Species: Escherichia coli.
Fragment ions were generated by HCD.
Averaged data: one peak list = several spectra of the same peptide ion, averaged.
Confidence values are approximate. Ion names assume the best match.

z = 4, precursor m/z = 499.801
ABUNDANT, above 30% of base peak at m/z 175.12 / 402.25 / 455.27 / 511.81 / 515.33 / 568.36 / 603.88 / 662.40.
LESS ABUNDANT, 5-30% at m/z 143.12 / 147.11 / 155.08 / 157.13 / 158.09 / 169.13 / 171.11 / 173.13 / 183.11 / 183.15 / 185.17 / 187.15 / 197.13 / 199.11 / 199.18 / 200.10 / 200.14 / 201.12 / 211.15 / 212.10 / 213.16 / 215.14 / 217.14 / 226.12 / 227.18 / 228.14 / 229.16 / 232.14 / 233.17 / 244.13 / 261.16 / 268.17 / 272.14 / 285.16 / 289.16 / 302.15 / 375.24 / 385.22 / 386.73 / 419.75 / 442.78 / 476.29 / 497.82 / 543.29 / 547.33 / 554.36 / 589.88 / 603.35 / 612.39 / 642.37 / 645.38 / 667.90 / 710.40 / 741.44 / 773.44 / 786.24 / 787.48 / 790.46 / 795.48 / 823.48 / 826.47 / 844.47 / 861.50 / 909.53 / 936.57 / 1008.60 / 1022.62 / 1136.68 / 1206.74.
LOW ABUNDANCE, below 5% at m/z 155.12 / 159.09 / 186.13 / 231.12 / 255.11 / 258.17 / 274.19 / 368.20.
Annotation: 175.12 y1 | 289.16 y2 | 402.25 y3 | 515.33 y4 | 258.17 y4^2 | 662.40 y5 | 790.46 y6 | 861.50 y7 | 200.14 b2 | 642.37 b7 | 419.75 b9^2 | 909.53 b10 | 455.27 b10^2 | 1022.62 b11 | 511.81 b11^2 | 568.36 b12^2 | 1206.74 b13 | 603.88 b13^2 | 667.90 b14^2 | 741.44 b15^2 | 158.09 y1-NH3 | 272.14 y2-NH3 | 385.22 y3-NH3 | 645.38 y5-NH3 | 773.44 y6-NH3 | 844.47 y7-NH3 | 183.11 b2-NH3 | 143.12 internal-VA-CO | 169.13 internal-PV-CO | 171.11 internal-VA | 186.13 internal-KG | 197.13 internal-PV | 199.18 internal-LL-CO | 200.10 internal-AQ | 227.18 internal-LL | 228.14 internal-LN | 233.17 internal-FL-CO | 261.16 internal-FL | 268.17 internal-PVA
ID: AKGATGRPVALLAQFLLNR
Estimated confidence: high, 99%
Mods: none | Molecular formula: C90H154N28O23 | Bond coverage: 12 of 18 | Protein match: Cytosol aminopeptidase (pepA, P68767) | Protein positions: 478-496 | Species: Escherichia coli